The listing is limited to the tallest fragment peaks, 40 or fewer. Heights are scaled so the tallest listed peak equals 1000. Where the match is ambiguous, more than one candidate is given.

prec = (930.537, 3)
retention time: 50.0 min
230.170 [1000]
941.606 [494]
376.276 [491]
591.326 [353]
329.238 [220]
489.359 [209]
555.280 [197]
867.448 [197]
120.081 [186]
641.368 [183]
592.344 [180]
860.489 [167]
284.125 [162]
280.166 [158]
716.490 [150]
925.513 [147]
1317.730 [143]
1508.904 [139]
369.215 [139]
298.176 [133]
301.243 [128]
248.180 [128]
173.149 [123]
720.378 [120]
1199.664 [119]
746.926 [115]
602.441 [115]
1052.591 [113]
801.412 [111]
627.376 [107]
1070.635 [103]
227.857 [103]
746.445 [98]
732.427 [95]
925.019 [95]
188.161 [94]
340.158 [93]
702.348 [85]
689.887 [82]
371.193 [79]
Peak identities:
- y1+ +K[+229.1629], 376.28
- y2+ +I, 489.36
- y3+ +L, 602.44
- y4+ +N, 716.49
- y6+ +PQ, 941.61
- y7+ +E, 1070.64
- y8+ +E, 1199.66
- y11+ +PLV, 1508.90
- b1+ +[+229.1629]-V, 329.24
- b3+ +FD, 591.33
- b6++ +E[+57.0215]FK[+229.1629], 641.37
- b7++ +P, 689.89
- b8++ +L, 746.45
- b10++ +VE, 860.49
- b11++ +E, 925.02
- a1+, 301.24
- int. PQN, 340.16
- Imm-F, 120.08
- intact tag, 230.17
- b11++ isotope, 925.51
Best match: [+229.1629]-VFDE[+57.0215]FK[+229.1629]PLVEEPQNLIK[+229.1629] - tentative, 40%

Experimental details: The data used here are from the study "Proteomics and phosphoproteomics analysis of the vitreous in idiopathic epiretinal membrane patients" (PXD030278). The sample derives from Homo sapiens. Recorded for this sample: material: vitreous humor. The peptides come from proteins digested with trypsin. The measurements used Orbitrap Exploris 480 as the mass spectrometer and HCD for fragmentation.